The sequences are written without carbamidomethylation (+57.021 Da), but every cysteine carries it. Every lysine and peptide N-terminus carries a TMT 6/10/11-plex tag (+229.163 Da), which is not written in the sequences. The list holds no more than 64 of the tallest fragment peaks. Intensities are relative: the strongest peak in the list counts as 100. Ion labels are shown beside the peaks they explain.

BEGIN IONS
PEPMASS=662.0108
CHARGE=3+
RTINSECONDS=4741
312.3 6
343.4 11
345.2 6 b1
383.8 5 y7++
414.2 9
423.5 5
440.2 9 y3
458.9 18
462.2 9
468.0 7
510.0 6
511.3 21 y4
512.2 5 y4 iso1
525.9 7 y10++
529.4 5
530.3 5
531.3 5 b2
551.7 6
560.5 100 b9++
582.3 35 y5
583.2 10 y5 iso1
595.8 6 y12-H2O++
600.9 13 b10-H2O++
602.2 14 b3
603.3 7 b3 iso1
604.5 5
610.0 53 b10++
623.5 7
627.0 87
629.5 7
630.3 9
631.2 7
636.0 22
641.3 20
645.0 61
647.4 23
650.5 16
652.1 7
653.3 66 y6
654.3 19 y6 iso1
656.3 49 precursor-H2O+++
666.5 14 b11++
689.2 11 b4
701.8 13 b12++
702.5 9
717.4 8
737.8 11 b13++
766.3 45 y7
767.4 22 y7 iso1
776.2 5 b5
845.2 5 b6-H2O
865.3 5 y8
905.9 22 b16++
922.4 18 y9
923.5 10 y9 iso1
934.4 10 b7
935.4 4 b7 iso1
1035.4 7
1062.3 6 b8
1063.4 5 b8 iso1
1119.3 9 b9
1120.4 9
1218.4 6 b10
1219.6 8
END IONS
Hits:
1. DWASSSAQGVIAAAQHR: 0.99
Modifications: only the fixed ones | Calculated monoisotopic mass: 1983.0125 Da | Precursor error: -1.0 ppm | Matched intensity: 62% | Bonds covered: 14 of 16 | Taxon: Mus musculus | Measured neutral mass: 1983.011 Da

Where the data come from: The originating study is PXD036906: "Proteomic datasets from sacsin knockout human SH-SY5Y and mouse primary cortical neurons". The sample analysed here came from Mus musculus. Enzyme: trypsin. Frag. method: CID. Low-resolution MS/MS; allow 0.5 m/z on fragment masses.